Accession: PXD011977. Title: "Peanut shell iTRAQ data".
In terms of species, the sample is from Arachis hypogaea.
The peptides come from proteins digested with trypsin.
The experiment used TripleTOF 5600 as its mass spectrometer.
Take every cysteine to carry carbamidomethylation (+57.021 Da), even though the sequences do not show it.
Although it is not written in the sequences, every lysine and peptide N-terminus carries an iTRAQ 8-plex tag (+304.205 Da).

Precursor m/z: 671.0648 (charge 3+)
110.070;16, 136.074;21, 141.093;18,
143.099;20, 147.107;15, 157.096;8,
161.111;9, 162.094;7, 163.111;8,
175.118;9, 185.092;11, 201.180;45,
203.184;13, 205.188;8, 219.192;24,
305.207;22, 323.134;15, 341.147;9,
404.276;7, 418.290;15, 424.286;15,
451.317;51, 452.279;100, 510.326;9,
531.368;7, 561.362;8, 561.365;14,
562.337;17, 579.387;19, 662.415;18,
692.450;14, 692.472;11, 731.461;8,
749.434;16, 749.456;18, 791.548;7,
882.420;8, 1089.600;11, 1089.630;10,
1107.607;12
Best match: FPLSPSSSLVIQK
Confidence: 0.99
Modifications: only the fixed ones; Chemical formula: C79[13C]14H155N21[15N]2O25; Precursor error: -12.4 ppm; Intensity explained: 40%; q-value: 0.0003
Peak identities: 424.29 a1; 451.32 y1; 452.28 b1; 561.37 y2-H2O; 579.39 y2; 662.42 b3; 692.45 y3; 749.46 b4; 1089.60 b8-H2O; 1107.61 b8